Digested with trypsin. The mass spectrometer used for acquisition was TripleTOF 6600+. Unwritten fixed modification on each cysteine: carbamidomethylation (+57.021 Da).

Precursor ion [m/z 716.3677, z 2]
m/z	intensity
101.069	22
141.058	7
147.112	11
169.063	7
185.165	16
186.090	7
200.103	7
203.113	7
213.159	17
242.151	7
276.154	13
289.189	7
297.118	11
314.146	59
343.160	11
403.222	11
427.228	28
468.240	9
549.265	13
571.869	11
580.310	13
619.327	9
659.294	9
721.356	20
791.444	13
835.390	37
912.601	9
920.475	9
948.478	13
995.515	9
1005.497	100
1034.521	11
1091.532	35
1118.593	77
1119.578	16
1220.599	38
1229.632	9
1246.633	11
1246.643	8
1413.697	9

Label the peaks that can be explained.
y1 +K: 147.112
y2 +E: 276.154
y4 +CI: 549.265
y6 +TA: 721.356
y7 +N: 835.390
y8 +L: 948.478
y9 +G: 1005.497
y10 +L: 1118.593
y11 +Q: 1246.643
b2 +NA: 186.090
b3 +Q: 314.146
b4 +L: 427.228
y11-NH3: 1229.632
b2-NH3: 169.063
b3-NH3: 297.118
b6-NH3: 580.310
int AQ: 200.103
int QL: 242.151
immonium Q: 101.069

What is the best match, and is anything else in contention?
NAQLGLNTACIEK (99%)

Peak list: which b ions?
b2, b3 and b4.

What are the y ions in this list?
y1, y2, y4, y6, y7, y8, y9, y10 and y11.